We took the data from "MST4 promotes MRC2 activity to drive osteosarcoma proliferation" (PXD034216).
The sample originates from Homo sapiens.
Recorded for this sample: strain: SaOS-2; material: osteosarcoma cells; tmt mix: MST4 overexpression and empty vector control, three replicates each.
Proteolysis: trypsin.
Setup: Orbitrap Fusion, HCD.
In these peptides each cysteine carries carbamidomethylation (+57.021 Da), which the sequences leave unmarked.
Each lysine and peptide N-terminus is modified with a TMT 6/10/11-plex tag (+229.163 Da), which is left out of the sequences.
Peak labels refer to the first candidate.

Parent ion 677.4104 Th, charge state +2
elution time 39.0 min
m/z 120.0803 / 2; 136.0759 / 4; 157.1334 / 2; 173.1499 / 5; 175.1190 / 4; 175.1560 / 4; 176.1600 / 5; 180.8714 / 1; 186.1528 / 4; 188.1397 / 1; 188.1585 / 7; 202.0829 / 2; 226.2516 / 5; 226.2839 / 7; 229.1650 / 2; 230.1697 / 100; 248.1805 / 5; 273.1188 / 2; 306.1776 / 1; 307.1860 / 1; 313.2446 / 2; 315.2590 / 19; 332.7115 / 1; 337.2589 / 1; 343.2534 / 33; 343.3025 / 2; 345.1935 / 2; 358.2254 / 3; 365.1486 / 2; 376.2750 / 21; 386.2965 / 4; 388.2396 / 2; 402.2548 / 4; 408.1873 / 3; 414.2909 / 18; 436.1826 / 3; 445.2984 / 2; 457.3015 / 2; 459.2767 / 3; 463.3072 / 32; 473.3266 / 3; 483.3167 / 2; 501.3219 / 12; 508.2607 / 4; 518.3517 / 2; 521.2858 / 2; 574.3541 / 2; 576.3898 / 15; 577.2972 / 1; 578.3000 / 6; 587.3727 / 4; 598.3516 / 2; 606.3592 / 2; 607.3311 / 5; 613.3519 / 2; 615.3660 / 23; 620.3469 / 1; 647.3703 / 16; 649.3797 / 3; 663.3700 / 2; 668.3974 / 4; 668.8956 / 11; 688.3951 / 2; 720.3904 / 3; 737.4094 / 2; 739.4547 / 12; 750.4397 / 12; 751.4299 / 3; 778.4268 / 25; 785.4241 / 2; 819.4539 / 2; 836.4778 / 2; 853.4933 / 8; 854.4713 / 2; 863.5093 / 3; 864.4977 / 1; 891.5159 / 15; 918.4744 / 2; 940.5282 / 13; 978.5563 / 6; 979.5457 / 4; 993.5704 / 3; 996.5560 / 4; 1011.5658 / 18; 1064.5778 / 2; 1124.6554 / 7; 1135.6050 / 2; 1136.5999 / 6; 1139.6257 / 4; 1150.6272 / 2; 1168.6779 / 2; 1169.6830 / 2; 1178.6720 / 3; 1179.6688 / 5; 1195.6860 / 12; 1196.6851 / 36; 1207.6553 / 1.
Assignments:
376.2750,y1
463.3072,y2
576.3898,y3
739.4547,y4
853.4933,y5
940.5282,y6
1011.5658,y7
343.2534,b1
414.2909,b2
501.3219,b3
615.3660,b4
778.4268,b5
891.5159,b6
445.2984,y2-H2O
836.4778,y5-NH3
483.3167,b3-H2O
315.2590,a1
386.2965,a2
473.3266,a3
587.3727,a4
668.8956,precursor-NH3^2
202.0829,internal SN
273.1188,internal ASN
436.1826,internal ASNY
136.0759,immonium Y
230.1697,whole tag
Top candidate: LASNYISK
Reliability: secure
Could also be: none
Cleavages seen: 7 of 7
Protein match: Acyl-coenzyme A thioesterase MBLAC2 (MBLAC2, Q68D91)
Protein's organism: Homo sapiens
Observed mass: 1352.806 Da
Order not shown by the fragments: none